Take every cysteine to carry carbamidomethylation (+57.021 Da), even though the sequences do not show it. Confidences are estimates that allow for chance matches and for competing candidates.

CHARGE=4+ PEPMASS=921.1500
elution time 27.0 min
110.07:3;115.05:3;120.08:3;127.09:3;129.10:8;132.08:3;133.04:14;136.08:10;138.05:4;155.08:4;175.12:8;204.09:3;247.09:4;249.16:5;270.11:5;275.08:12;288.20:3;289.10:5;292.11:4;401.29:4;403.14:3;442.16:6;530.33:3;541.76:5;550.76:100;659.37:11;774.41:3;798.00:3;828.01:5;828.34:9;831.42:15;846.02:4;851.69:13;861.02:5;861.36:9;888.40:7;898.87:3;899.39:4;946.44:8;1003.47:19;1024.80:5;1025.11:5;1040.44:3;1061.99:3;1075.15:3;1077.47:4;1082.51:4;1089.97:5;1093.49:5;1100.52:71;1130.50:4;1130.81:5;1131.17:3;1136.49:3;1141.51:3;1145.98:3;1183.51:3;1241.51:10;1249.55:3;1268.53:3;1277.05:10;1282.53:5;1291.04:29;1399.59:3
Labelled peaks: 115.05 (b2), 120.08 (imm(F)), 127.09 (internal PG-CO), 133.04 (imm(C(cam))), 136.08 (imm(Y)), 155.08 (internal PG), 175.12 (y1), 247.09 (a3), 270.11 (internal PGD), 275.08 (b3), 288.20 (y2), 289.10 (internal CQ), 401.29 (y3), 403.14 (b4), 442.16 (b5-H2O), 530.33 (y4), 541.76 (y10-H2O 2+), 550.76 (y10 2+), 659.37 (y5), 774.41 (y6), 828.01 (b21 3+), 828.34 (b21 3+ M+1), 831.42 (y7), 861.02 (b22 3+), 861.36 (b22 3+ M+1), 946.44 (y8), 1003.47 (y9), 1077.47 (y18 2+), 1082.51 (y10-H2O), 1093.49 (y28 3+), 1100.52 (y10), 1141.51 (y19 2+), 1183.51 (b11), 1241.51 (b21 2+), 1249.55 (y21 2+), 1282.53 (b22-NH3 2+), 1291.04 (b22 2+), 1399.59 (b13)
Best candidate: GGCQGNGNKFYSEKECREYCGVPGDGDEELLR selected as M+1 - probable, 90%
Theoretical neutral mass: 3679.5726 Da | Explained intensity: 78% | Cleavages seen: 17 of 31 | Protein match: Protein AMBP (AMBP, P02760) | Location: 318-349 | Measured neutral mass: 3680.571 Da (M+1 peak) | Order taken from the database: G5-Y11, S12-E13, E15-G21

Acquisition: In terms of species, the sample is from Homo sapiens. Experimental condition: material: urine; clinical group: healthy; extract: protein fraction (ultrafiltration retentate, digested); fraction: fraction 7-9; method: LC-MS/MS, Q Exactive. Dissociation method: HCD.